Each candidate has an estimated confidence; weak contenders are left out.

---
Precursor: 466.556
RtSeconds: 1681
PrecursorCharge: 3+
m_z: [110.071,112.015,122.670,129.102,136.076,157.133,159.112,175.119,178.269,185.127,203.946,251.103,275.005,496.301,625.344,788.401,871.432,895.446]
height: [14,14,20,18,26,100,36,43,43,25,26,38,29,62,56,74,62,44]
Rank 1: ALDYM(+15.99)YEIAHR (very high)
Chemical formula: C62H92N16O19S
Monoisotopic mass: 1396.6445 Da
Intensity explained: 55%
Protein match: Putative dipeptidase SAV1751 (SAV1751, Q7A2R1)
Measured neutral mass: 1396.646 Da
Order not shown by the fragments: A1-L2, D3-M5, I8-H10
Matched peaks:
157.133: a2
788.401: y6
496.301: y4
625.344: y5
175.119: y1
136.076: Imm-Y
185.127: b2
110.071: Imm-H

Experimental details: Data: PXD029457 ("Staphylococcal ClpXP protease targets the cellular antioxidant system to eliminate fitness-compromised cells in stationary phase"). Species: Staphylococcus aureus. Peptides were produced with trypsin as the protease. Acquired on Orbitrap Fusion Lumos.